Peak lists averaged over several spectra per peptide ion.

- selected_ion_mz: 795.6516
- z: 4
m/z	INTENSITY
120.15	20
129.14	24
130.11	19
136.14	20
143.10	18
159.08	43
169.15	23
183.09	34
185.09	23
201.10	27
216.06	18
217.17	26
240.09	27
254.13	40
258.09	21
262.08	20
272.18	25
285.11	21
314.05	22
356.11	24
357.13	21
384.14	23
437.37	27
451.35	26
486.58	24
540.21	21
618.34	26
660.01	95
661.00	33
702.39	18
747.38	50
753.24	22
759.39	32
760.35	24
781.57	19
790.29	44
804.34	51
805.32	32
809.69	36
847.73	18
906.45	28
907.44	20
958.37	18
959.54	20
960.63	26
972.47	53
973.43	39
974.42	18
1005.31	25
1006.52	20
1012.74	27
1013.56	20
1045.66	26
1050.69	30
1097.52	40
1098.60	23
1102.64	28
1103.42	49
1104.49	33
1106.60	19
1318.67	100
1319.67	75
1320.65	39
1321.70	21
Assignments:
702.39 y6
759.39 y7 +G
906.45 y8 +F
1106.60 y10 +TV
1318.67 y12 +PD
660.01 y12++
809.69 y15++ +LSV
540.21 y15+++
285.11 b2 +FH
143.10 b2++
356.11 b3 +A
618.34 b5 +VY
804.34 b6 +W
451.35 b7++ +P
972.47 b8 +A
1103.42 b9 +M
129.14 y1-H2O
753.24 b13++ or y14++
120.15 imm F
136.14 imm Y
159.08 imm W
805.32 b6 M+1
907.44 y8 M+1
973.43 b8 M+1
1104.49 b9 M+1
1319.67 y12 M+1
Suggested sequence: FHAVYWPAMLMSAGLSVPDTVFGHGFLTK [99%]
PTMs: none
Share of listed intensity explained: 49%
Backbone bonds with an ion: 13 of 28
Residues whose order the peaks leave open: F1-H2, V4-Y5, L10-G14, L15-V17, P18-D19, T20-V21, H24-K29

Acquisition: Species: Zea mays. The spectra were recorded with HCD fragmentation. Fragment masses are of low resolution, good to about 0.5 m/z.